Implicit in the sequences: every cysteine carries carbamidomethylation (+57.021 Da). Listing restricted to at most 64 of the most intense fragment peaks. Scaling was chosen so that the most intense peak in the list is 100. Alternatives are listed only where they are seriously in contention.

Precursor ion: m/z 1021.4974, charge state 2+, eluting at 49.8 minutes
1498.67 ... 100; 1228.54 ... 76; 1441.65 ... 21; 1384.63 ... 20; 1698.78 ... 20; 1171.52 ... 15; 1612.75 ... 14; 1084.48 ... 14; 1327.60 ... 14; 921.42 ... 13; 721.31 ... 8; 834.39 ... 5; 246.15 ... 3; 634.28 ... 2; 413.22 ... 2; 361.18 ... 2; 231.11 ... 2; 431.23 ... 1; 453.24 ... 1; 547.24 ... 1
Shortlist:
* VMLSLGGGVGSYSLSSADDAR	99%
Molecular formula: C85H140N24O32S
Backbone bonds with an ion: 17 of 20
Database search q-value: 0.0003
Observed mass: 2040.980 Da
Peak identities: b2 at 231.11, y2 at 246.15, y3 at 361.18, b4-H2O at 413.22, b4 at 431.23, y5 at 547.24, y6 at 634.28, y7 at 721.31, y8 at 834.39, y9 at 921.42, y10 at 1084.48, y11 at 1171.52, y12 at 1228.54, y13 at 1327.60, y14 at 1384.63, y15 at 1441.65, y16 at 1498.67, y18 at 1698.78

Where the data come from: Digestion: trypsin. Analysis was carried out on Q Exactive.